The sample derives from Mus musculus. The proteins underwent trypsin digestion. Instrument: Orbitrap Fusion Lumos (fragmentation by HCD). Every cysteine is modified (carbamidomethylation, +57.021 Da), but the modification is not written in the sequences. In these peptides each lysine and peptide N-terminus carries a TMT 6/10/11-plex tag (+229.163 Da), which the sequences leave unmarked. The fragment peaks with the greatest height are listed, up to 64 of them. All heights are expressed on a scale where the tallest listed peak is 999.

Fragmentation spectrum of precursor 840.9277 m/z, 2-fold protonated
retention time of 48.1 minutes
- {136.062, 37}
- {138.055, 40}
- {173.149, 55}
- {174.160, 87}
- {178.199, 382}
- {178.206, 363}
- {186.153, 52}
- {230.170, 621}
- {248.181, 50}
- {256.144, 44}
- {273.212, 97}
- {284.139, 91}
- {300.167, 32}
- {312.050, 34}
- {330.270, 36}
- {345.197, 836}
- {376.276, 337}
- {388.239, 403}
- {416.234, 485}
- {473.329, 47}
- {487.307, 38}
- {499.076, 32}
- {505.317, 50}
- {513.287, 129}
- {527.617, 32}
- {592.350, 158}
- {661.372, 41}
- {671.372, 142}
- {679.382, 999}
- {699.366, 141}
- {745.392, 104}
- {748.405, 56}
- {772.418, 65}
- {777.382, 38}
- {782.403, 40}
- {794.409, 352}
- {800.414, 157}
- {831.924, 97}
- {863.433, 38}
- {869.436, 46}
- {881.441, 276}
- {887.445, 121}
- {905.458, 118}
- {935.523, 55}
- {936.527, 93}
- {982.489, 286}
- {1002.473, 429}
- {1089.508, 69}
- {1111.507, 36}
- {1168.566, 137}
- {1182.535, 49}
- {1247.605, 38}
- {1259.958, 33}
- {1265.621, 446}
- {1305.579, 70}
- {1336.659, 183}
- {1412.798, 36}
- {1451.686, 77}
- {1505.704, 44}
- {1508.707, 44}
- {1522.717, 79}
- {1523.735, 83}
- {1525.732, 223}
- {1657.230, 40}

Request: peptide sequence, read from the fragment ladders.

The neutral mass calculated from the precursor m/z 840.9277 and charge 2+ is 1679.841 Da.

Here is the y series, read from the C-terminus and starting from water plus a proton (19.018):
y1 376.276: +357.258 = K(+229.16)
y2 505.317: +129.041 = E
y3 592.350: +87.033 = S
y4 679.382: +87.032 = S
y5 794.409: +115.027 = maybe D
y6 881.441: +87.032 = S
y7 982.489: +101.048 = T
y8 1168.566: +186.077 = W
y9 1265.621: +97.055 = P
y10 1336.659: +71.038 = A
MH+ - last y ion: 344.19 = D with the terminal +229.16

b ladder, read from the N-terminal end, beginning with a proton (1.007):
b1 345.197: +344.190 = D with the terminal +229.16
b2 416.234: +71.037 = A
b3 513.287: +97.053 = P
b4 699.366: +186.079 = W
b5 800.414: +101.048 = T
b6 887.445: +87.031 = S
b7 1002.473: +115.028 = maybe D
b8 1089.508: +87.035 = S
b10 1305.579: +216.071 = a gap (could be D + T, or E + S, in either order)
Remaining mass between the last b ion and MH+ - H2O: 357.26 = K(+229.16)

Sequence with mass gaps: DAPWTS[115.028]SSEK.

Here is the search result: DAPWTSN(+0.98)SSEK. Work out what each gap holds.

N(+0.98) weighs 115.027, for the gap of 115.028.
Calculated mass 1679.841 Da; observed 1679.841 Da.

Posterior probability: 0.99
Fragment ions: 376.276 y1+, 505.317 y2+, 592.350 y3+, 679.382 y4+, 794.409 y5+, 881.441 y6+, 982.489 y7+, 1168.566 y8+, 1265.621 y9+, 1336.659 y10+, 345.197 b1+, 416.234 b2+, 513.287 b3+, 699.366 b4+, 800.414 b5+, 887.445 b6+, 1002.473 b7+, 1089.508 b8+, 1305.579 b10+, 487.307 y2-H2O+, 661.372 y4-H2O+, 777.382 y5-NH3+, 863.433 y6-H2O+, 1247.605 y9-H2O+, 782.403 b5-H2O+, 869.436 b6-H2O+, 388.239 a2+, 671.372 a4+, 772.418 a5+, 831.924 parent-H2O++, 256.144 int PW-CO, 284.139 int PW, 230.170 whole tag